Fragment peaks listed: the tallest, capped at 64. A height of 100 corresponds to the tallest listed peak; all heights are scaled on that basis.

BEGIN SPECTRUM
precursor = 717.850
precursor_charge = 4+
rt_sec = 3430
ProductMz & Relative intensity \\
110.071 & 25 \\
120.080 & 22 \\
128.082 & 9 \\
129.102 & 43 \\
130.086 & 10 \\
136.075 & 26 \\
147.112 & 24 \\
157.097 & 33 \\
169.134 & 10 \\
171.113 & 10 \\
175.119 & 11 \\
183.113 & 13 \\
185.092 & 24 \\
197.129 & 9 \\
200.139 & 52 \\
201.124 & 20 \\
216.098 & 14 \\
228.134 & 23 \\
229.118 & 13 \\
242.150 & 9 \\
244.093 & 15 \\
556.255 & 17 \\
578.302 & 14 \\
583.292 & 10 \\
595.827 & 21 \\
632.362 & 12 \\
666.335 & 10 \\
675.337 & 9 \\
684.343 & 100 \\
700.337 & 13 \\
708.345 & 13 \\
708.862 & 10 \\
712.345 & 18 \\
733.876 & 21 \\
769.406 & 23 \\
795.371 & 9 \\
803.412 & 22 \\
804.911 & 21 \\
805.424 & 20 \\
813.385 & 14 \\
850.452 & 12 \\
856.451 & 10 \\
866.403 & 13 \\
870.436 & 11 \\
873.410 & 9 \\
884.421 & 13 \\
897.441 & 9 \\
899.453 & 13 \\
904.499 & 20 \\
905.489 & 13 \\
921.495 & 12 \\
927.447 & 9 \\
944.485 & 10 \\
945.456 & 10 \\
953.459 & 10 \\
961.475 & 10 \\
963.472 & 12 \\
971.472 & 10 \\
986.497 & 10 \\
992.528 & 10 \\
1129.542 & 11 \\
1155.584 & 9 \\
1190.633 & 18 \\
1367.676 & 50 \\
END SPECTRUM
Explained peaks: 147.112 -> y1, 632.362 -> y6, 856.451 -> y8, 971.472 -> y9, 1155.584 -> y11, 578.302 -> y11(2+), 1367.676 -> y13, 684.343 -> y13(2+), 733.876 -> y14(2+), 769.406 -> y15(2+), 804.911 -> y16(2+), 870.436 -> y17(2+), 185.092 -> b2, 583.292 -> b6, 712.345 -> b7, 813.385 -> b8, 884.421 -> b9, 129.102 -> y1-H2O, 130.086 -> y1-NH3, 953.459 -> y9-H2O, 675.337 -> y13-H2O(2+), 795.371 -> b8-H2O, 866.403 -> b9-H2O, 157.097 -> a2, 169.134 -> int(PV-CO), 171.113 -> int(VA), 197.129 -> int(PV), 201.124 -> int(LD-CO), 229.118 -> int(LD), 242.150 -> int(AAV), 110.071 -> Imm-H
Proposed peptide: SPPVAMETASTGMAAVPDALDHSPSSTLK, high
Mods: none
Theoretical neutral mass: 2867.3681 Da
Backbone bonds with an ion: 15 of 28
From protein: Reticulon-1 (Rtn1, Q8K0T0)
Protein's organism: Mus musculus
Residues whose order the peaks leave open: S1-P2, P3-M6, S10-G12, P17-D18, A19-L20, H22-S23, P24-L28

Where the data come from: Species in the dataset: Homo sapiens and Mus musculus. Conditions of this sample: strain: C57BL/6; material: cerebellum; genotype: wild type; extract: whole tissue lysate (8 M urea); method: Orbitrap Exploris 480. The proteins were cleaved with trypsin. Which fragmentation method? HCD.